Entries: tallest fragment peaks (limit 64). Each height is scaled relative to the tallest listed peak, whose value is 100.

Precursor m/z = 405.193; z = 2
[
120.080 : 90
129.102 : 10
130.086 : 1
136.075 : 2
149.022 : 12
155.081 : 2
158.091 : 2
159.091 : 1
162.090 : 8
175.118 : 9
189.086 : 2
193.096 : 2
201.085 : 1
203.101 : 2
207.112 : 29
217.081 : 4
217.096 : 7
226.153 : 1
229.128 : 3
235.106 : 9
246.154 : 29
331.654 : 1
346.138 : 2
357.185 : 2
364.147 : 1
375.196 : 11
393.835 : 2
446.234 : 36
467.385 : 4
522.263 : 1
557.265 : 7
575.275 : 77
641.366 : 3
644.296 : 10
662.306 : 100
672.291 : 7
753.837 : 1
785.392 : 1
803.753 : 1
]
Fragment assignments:
- y1, 175.12
- y2, 246.15
- y3, 375.20
- y4, 446.23
- y5, 575.28
- y6, 662.31
- y6(2+), 331.65
- b2, 235.11
- b3, 364.15
- y1-17, 158.09
- y2-17, 229.13
- y3-18, 357.19
- y5-18, 557.27
- y6-18, 644.30
- b2-18, 217.10
- b3-18, 346.14
- a2, 207.11
- internal SE-28, 189.09
- internal EA, 201.09
- internal SE, 217.08
- immonium F, 120.08
Best candidate: FSEAEAR
Conf.: 0.99
Calculated monoisotopic mass: 808.3715 Da
Bonds covered: 6 of 6
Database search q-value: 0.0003

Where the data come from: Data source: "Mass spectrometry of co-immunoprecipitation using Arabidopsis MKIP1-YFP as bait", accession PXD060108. The sample under study is from Arabidopsis thaliana. The sample: strain: Col-0; extract: anti-YFP co-immunoprecipitate. The enzyme used for digestion was trypsin. Measurements were performed with Q Exactive as the instrument. Multiply charged fragments may be listed at their singly charged m/z, since the data were charge-deconvoluted.